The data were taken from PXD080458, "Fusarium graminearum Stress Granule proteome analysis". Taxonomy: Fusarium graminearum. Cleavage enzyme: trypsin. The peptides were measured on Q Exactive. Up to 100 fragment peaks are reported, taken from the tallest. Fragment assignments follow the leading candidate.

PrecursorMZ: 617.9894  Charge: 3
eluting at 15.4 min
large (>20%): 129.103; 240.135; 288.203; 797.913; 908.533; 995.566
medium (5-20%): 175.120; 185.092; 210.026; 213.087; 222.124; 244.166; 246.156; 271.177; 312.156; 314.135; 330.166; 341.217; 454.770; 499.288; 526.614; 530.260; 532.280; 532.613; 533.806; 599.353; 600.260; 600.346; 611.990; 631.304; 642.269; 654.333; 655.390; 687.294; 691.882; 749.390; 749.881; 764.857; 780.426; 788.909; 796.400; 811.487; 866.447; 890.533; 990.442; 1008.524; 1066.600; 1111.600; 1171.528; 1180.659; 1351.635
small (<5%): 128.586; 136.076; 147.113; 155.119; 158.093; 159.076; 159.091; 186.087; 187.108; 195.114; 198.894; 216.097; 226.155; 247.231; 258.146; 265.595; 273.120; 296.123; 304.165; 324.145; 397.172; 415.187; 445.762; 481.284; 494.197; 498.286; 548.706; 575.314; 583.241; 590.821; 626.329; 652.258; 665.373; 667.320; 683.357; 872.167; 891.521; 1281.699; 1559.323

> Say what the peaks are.
y_1-H2O = 129.103; y_1 = 147.113; NA-CO internal = 158.093; AS internal = 159.076; SP internal = 185.092; NA internal = 186.087; PD internal = 213.087; TN internal = 216.097; y_2-H2O = 226.155; b_2-H2O = 240.135; y_2 = 244.166; b_2 = 258.146; NAS internal = 273.120; PDT-H2O internal = 296.123; PDT internal = 314.135; y_9-H2O^2 = 445.762; y_9^2 = 454.770; y_5-H2O = 481.284; y_10^2 = 498.286; y_5 = 499.288; y_16^3 = 532.280; y_16^3 13C = 532.613; y_11^2 = 533.806; y_12^2 = 590.821; PDTTNA internal = 600.260; parent-H2O^3 = 611.990; y_6 = 655.390; y_14-NH3^2 = 683.357; y_14^2 = 691.882; y_15^2 = 749.390; y_16-H2O^2 = 788.909; b_16-NH3^2 = 796.400; y_16^2 = 797.913; y_8 = 811.487; y_9-H2O = 890.533; y_9 = 908.533; y_10 = 995.566; y_11 = 1066.600; y_12 = 1180.659; y_13 = 1281.699

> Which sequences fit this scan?
EKPDTTNASPGVRPGTPK (firm)